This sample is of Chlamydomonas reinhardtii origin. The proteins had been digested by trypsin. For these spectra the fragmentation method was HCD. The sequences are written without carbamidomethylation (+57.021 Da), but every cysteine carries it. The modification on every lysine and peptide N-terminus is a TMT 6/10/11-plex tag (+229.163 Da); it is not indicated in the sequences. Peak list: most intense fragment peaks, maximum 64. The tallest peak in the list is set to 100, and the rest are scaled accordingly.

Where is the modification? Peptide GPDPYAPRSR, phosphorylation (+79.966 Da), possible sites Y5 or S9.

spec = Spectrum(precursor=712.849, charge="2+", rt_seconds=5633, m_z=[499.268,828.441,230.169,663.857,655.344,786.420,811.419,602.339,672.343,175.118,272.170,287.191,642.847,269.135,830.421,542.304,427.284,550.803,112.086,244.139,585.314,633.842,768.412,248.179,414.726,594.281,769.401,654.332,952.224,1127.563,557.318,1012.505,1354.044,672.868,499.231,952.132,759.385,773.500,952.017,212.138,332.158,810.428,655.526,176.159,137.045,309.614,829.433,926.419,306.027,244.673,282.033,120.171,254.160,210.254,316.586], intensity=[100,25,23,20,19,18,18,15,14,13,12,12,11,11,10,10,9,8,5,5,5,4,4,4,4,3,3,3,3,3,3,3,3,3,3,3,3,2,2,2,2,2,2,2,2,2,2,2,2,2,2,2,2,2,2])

Fits S9, not Y5: b5 at 759.385 and b6 at 830.421. Position of the modification: S9. Written out: GPDPYAPRS(ph)R.

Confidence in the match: secure
Annotation: y1 at 175.118 | y7 at 926.419 | b1 at 287.191 | b3 at 499.268 | b5 at 759.385 | b6 at 830.421 | y2-H3PO4 at 244.139 | y7-H3PO4 at 828.441 | y7-H3PO4²⁺ at 414.726 | precursor-H3PO4²⁺ at 663.857 | internal PR at 254.160 | internal PYA at 332.158 | internal PYAPR at 585.314 | immonium R-NH3 at 112.086 | intact tag at 230.169